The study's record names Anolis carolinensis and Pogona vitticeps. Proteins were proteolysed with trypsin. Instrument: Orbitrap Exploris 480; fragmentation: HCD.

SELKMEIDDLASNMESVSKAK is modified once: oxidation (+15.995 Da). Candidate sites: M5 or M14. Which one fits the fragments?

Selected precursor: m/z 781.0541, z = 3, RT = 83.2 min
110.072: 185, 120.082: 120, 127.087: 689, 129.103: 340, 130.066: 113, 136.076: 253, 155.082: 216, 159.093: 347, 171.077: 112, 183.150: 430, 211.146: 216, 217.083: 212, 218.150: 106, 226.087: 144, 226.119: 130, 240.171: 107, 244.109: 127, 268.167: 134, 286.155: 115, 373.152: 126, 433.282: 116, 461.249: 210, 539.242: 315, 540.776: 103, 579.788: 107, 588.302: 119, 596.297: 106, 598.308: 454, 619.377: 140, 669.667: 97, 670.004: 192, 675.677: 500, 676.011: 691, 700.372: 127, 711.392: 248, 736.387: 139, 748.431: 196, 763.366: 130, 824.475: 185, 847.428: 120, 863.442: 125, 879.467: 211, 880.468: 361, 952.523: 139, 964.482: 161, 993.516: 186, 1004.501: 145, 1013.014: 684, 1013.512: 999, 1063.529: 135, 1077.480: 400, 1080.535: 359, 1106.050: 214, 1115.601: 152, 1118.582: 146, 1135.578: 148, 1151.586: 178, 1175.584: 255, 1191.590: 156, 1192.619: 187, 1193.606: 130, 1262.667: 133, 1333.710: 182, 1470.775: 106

The ion evidence from b9^2 at 539.242, b9 at 1077.480 and y10 at 1080.535 matches a modified M5 and not a modification on M14. The modified site is M5, giving SELKM(ox)EIDDLASNMESVSKAK.

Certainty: 0.99
Peak assignments: 129.103 y1-H2O, 217.083 b2, 218.150 y2, 433.282 y4, 539.242 b9^2, 540.776 y10^2, 619.377 y6, 748.431 y7, 847.428 b7, 879.467 y8, 993.516 y9, 1063.529 y10-NH3, 1077.480 b9, 1080.535 y10, 1151.586 y11